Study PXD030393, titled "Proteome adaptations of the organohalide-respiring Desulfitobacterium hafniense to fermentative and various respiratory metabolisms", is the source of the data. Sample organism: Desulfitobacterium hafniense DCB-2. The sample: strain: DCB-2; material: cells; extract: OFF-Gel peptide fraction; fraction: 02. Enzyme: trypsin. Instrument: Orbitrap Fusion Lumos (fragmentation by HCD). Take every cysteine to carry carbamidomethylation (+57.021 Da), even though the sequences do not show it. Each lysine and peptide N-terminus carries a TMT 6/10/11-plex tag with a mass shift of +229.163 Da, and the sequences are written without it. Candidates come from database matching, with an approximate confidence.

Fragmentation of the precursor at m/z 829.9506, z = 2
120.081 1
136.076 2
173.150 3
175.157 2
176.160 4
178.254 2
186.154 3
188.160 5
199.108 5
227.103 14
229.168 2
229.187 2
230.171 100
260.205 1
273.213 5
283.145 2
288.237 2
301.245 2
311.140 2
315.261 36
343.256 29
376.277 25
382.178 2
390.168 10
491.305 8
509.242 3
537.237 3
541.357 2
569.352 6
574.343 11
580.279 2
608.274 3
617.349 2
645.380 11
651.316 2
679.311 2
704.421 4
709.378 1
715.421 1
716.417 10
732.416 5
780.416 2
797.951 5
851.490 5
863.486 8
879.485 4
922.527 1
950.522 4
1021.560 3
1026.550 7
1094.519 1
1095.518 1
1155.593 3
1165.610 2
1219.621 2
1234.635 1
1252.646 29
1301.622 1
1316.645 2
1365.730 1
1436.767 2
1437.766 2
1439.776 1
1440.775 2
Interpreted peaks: 120.081 is immonium F, 136.076 is immonium Y, 230.171 is intact tag, 315.261 is a1, 343.256 is b1, 376.277 is y1, 382.178 is internal-YFA, 390.168 is internal-PEY, 491.305 is y2, 537.237 is internal-PEYF, 541.357 is a3, 569.352 is b3, 574.343 is y3-CH4SO, 608.274 is internal-PEYFA, 645.380 is y4-CH4SO, 679.311 is internal-PEYFAA, 704.421 is a4, 709.378 is y4, 716.417 is y5-CH4SO, 732.416 is b4, 780.416 is y5, 797.951 is precursor-CH4SO²⁺, 851.490 is a5, 863.486 is y6-CH4SO, 879.485 is b5, 922.527 is a6, 950.522 is b6, 1021.560 is b7, 1026.550 is y7-CH4SO, 1155.593 is y8-CH4SO, 1219.621 is b9-CH4SO, 1252.646 is y9-CH4SO, 1316.645 is y9
Putative IDs:
- IPEYFAAM(ox)DK 0.99
Calculated monoisotopic mass: 1657.8791 Da; Organism: Desulfitobacterium hafniense; Observed mass: 1657.887 Da; Order not fixed by the main ion series: P2-E3